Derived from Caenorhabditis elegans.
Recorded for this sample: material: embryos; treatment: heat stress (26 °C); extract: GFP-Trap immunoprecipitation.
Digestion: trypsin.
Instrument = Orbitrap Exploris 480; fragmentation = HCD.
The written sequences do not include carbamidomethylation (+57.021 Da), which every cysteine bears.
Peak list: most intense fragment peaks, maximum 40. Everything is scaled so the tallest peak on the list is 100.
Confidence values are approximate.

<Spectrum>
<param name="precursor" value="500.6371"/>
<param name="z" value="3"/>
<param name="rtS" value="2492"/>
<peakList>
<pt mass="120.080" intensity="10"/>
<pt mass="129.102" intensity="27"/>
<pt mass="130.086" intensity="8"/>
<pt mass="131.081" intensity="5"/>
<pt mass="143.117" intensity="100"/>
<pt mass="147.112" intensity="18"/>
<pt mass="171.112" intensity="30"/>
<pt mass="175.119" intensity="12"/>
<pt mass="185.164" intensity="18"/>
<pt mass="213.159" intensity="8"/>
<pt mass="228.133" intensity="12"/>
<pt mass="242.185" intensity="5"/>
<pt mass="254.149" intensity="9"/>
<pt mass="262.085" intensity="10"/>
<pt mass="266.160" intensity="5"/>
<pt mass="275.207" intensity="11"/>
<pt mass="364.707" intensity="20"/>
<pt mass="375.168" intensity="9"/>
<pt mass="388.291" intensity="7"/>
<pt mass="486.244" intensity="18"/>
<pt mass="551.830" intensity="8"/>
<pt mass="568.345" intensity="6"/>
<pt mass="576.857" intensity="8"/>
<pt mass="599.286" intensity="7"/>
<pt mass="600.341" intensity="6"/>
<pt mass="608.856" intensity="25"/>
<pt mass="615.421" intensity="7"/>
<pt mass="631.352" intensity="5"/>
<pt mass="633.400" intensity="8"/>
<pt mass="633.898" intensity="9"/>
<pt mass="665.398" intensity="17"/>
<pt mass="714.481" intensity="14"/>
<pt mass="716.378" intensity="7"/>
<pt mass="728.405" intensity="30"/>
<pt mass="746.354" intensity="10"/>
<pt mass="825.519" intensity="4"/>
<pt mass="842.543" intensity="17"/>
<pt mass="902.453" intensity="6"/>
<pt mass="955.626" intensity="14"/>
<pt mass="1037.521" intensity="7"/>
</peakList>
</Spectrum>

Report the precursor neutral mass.
(m/z − 1.00728) × 3 = 1498.889 Da.

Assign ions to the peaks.
147.11 (y1); 275.21 (y2); 388.29 (y3); 615.42 (y5); 714.48 (y6); 842.54 (y7); 955.63 (y8); 551.83 (y9(2+)); 608.86 (y10(2+)); 665.40 (y11(2+)); 171.11 (b2); 129.10 (y1-H2O); 130.09 (y1-NH3); 825.52 (y7-NH3); 576.86 (y10-CH4SO(2+)); 600.34 (y10-NH3(2+)); 633.40 (y11-CH4SO(2+)); 143.12 (a2); 185.16 (internal VI-CO); 213.16 (internal VI); 228.13 (internal IN); 242.19 (internal LK); 262.09 (internal NM[+15.9949]); 375.17 (internal INM[+15.9949]); 633.90 (y11-CH4SO(2+) M+1)

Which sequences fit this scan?
AVINM[+15.9949]LQVNILKK, 99%

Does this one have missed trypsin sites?
1, namely after K12.